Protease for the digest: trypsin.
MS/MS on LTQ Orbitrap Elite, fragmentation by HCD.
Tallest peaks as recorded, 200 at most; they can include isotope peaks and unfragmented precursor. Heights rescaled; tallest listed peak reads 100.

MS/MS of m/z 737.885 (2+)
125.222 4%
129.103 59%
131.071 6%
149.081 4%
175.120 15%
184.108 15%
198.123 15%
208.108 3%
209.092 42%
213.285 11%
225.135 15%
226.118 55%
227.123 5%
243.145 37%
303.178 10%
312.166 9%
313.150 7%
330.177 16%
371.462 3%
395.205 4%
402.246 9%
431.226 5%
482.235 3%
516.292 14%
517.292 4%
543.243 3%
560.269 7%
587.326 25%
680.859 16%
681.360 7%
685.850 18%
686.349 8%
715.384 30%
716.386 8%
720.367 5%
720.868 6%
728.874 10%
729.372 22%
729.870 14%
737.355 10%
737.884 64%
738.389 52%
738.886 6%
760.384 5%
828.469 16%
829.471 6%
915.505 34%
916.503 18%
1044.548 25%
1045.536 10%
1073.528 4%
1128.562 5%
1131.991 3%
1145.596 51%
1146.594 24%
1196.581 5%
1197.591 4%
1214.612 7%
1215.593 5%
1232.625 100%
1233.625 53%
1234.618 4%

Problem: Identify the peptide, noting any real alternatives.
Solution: NKSTESLQANVQR
Conf.: 0.99

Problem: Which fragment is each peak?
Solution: 175.12 (y1) | 225.14 (b2-H2O) | 226.12 (b2-NH3) | 227.12 (b2-NH3 isotope) | 243.15 (b2) | 303.18 (y2) | 312.17 (b3-H2O) | 313.15 (b3-NH3) | 330.18 (b3) | 402.25 (y3) | 431.23 (b4) | 516.29 (y4) | 517.29 (y4 isotope) | 543.24 (b5-NH3) | 560.27 (b5) | 587.33 (y5) | 680.86 (y12++) | 681.36 (y12++ isotope) | 715.38 (y6) | 716.39 (y6 isotope) | 728.87 (p-H2O++) | 729.37 (p-NH3++) | 729.87 (p-NH3++ isotope) | 737.88 (p++) | 738.39 (p++ isotope) | 738.89 (p++ 2nd isotope) | 760.38 (b7) | 828.47 (y7) | 829.47 (y7 isotope) | 915.51 (y8) | 916.50 (y8 isotope) | 1044.55 (y9) | 1045.54 (a10) | 1073.53 (b10) | 1128.56 (y10-NH3) | 1145.60 (y10) | 1146.59 (y10 isotope) | 1214.61 (y11-H2O) | 1215.59 (y11-NH3) | 1232.63 (y11) | 1233.63 (y11 isotope) | 1234.62 (y11 2nd isotope)

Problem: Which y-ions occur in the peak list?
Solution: y1, y2, y3, y4, y5, y6, y7, y8, y9, y10, y11 and y12.

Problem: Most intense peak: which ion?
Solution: The peak at m/z 1232.625 is assigned to y11, which represents the last 11 residues (STESLQANVQR), charge 1+.